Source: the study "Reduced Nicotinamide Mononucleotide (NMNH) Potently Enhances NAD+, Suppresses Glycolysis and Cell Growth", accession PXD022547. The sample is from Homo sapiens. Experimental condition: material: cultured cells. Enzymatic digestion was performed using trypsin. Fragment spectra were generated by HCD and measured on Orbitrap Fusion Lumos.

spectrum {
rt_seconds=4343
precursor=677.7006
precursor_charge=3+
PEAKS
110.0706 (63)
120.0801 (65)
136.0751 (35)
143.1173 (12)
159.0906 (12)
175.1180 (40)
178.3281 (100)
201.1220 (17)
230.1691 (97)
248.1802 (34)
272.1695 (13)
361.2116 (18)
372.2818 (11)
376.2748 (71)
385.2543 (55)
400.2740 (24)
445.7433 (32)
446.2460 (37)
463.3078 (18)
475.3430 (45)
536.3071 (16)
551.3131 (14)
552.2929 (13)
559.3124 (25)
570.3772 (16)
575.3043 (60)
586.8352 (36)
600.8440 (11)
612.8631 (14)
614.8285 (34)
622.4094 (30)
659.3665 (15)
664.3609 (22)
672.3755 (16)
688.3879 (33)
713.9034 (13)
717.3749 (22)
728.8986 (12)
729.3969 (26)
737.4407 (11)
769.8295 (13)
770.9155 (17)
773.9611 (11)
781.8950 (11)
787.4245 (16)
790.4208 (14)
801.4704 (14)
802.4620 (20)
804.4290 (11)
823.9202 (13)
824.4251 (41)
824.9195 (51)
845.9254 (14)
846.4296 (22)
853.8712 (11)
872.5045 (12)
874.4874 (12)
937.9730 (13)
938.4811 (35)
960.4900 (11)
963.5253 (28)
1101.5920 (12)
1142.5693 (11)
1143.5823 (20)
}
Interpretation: [+229.1629]-MVDILAGPDAYRDLPR
Conf.: 99%
Mods: a TMT 6/10/11-plex tag on the N-terminus
Mass error: -1.1 ppm
Share of listed intensity explained: 26%
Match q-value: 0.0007
Stretches of unproven order: V2-D3, G7-D9, A10-D13
Peaks accounted for:
136.0751: imm Y
175.1180: y1
230.1691: whole tag
272.1695: y2
361.2116: b1
385.2543: y3
445.7433: y7^2+
575.3043: b3
688.3879: b4
728.8986: y13^2+
801.4704: b5
823.9202: b13^2+
872.5045: b6